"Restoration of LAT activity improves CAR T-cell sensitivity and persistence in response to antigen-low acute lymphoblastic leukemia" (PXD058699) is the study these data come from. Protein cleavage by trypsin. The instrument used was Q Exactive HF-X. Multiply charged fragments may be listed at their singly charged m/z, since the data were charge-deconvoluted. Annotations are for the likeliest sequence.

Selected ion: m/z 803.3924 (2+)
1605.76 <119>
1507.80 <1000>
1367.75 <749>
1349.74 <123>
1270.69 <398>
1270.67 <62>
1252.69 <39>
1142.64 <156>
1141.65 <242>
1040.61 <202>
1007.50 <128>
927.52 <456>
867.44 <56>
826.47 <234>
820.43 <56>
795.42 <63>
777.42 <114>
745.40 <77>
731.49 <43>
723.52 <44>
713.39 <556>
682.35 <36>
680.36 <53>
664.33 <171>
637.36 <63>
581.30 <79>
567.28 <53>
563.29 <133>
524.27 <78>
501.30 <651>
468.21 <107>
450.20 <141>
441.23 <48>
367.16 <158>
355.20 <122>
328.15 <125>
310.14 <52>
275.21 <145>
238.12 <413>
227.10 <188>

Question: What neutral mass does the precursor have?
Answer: Result 1604.770 Da; calc: (m/z − 1.00728) × 2.

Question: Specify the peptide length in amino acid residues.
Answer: 14 residues long.

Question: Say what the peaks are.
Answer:
ion	m/z
internal PE	227.10
b3-H3PO4	238.12
y2	275.21
internal PDP	310.14
internal PET	328.15
internal PEK	355.20
b4-H3PO4	367.16
internal PETL	441.23
b5-H3PO4	468.21
y4	501.30
internal PDPEK	567.28
b6-H3PO4	581.30
b7-H3PO4	682.35
y6	713.39
b8-H3PO4	795.42
y7	826.47
y8	927.52
b10-H3PO4	1007.50
y9	1040.61
y10	1141.65
y11-H2O	1252.69
y11	1270.69
y12-H2O	1349.74
y12	1367.75

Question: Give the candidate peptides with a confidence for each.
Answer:
  S(+79.97)APETLTLPDPEKK (confidence 0.99)

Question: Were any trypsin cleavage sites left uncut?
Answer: Missed after K13; count 1.

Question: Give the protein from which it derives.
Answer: Cytoplasmic phosphatidylinositol transfer protein 1 (PITPNC1, Q9UKF7), residues 299 to 312.